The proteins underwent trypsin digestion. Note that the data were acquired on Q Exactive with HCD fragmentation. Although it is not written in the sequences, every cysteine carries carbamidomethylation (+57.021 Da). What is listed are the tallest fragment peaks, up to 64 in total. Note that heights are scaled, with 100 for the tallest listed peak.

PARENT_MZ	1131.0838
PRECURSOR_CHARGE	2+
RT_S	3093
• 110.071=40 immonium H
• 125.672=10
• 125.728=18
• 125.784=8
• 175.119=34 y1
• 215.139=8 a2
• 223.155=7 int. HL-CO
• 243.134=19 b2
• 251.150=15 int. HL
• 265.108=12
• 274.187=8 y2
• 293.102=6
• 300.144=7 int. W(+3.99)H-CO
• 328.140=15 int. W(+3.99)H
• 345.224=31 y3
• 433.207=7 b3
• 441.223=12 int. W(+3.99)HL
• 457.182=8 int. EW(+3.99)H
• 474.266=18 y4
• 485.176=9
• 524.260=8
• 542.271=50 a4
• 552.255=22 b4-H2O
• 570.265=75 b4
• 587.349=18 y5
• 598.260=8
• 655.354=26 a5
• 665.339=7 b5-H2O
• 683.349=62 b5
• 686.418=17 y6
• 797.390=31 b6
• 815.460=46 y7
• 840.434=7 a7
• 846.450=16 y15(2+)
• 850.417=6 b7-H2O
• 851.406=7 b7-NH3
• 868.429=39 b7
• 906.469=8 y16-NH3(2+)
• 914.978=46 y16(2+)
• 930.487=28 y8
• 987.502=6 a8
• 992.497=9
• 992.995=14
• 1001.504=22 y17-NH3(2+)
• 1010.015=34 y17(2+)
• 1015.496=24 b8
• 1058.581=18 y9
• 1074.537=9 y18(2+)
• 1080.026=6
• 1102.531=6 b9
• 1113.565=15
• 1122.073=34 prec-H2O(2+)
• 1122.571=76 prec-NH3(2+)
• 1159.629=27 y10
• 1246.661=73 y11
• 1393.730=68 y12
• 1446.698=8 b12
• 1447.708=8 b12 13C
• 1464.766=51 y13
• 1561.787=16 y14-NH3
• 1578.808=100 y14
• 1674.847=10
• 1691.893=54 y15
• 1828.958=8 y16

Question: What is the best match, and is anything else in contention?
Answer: IEW(+3.99)HLNAFSTKDEVIEAVR (0.90)